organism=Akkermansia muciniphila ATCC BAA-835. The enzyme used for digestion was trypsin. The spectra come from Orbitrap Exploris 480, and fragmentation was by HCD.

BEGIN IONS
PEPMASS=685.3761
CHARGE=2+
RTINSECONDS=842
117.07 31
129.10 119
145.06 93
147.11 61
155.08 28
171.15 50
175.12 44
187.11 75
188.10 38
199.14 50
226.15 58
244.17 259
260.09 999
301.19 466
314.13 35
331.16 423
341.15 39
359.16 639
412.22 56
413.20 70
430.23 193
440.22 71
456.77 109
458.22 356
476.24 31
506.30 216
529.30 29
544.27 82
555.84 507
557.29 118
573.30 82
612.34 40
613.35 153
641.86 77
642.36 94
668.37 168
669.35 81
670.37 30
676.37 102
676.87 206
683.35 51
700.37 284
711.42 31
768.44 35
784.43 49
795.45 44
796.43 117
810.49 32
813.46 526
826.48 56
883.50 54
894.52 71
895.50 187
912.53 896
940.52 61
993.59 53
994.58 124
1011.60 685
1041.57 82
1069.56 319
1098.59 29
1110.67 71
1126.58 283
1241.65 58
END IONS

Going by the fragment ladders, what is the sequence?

Precursor neutral mass is 1368.738 Da (m/z 685.3761, charge state 2+).

y-ion series, C-terminus onward, starting at 19.018 (water plus a proton):
y1 147.11: +128.09 = K
y2 244.17: +97.06 = P
y3 301.19: +57.02 = G
y4 430.23: +129.04 = E
y5 544.27: +114.04 = N
y6 700.37: +156.10 = R
y7 813.46: +113.09 = L/I
y8 912.53: +99.07 = V
y9 1011.60: +99.07 = V
y10 1110.67: +99.07 = V
From the final y ion to the whole peptide (MH+): 259.07 = an unassigned stretch

Starting from a proton (1.007), the b series reads from the N-terminus:
b2 145.06: +144.05 = a gap (could be G + S, in either order)
b3 260.09: +115.03 = D
b4 359.16: +99.07 = V
b5 458.22: +99.06 = V
b6 557.29: +99.07 = V
b8 826.48: +269.19 = a gap (could be L/I + R, in either order)
b9 940.52: +114.04 = N
b10 1069.56: +129.04 = E
b11 1126.58: +57.02 = G
Step from the last b ion to MH+ less water: 225.15 = a gap (could be K + P, in either order)

Reading, N- to C-terminus: {144.05}DVVVLRNEGPK (unresolved stretches are given as masses). L stands for leucine or isoleucine, which have the same mass.

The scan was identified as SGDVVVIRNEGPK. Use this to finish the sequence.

SG accounts for the 144.05 gap (calc. 144.053).
Whole peptide: calculated 1368.736 Da, measured 1368.738.

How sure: confident
Identified fragments: [(147.11, "y1"), (244.17, "y2"), (301.19, "y3"), (430.23, "y4"), (544.27, "y5"), (700.37, "y6"), (813.46, "y7"), (912.53, "y8"), (456.77, "y8++"), (1011.60, "y9"), (506.30, "y9++"), (1110.67, "y10"), (555.84, "y10++"), (613.35, "y11++"), (641.86, "y12++"), (145.06, "b2"), (260.09, "b3"), (359.16, "b4"), (458.22, "b5"), (557.29, "b6"), (826.48, "b8"), (940.52, "b9"), (1069.56, "b10"), (1126.58, "b11"), (129.10, "y1-H2O"), (226.15, "y2-H2O"), (412.22, "y4-H2O"), (413.20, "y4-NH3"), (683.35, "y6-NH3"), (795.45, "y7-H2O"), (796.43, "y7-NH3"), (894.52, "y8-H2O"), (895.50, "y8-NH3"), (993.59, "y9-H2O"), (994.58, "y9-NH3"), (341.15, "b4-H2O"), (440.22, "b5-H2O"), (117.07, "a2"), (331.16, "a4"), (529.30, "a6"), (1041.57, "a10"), (1098.59, "a11"), (676.37, "precursor-H2O++"), (676.87, "precursor-NH3++"), (155.08, "internal GP"), (171.15, "internal VV-CO"), (199.14, "internal VV"), (642.36, "y12++ M+1")]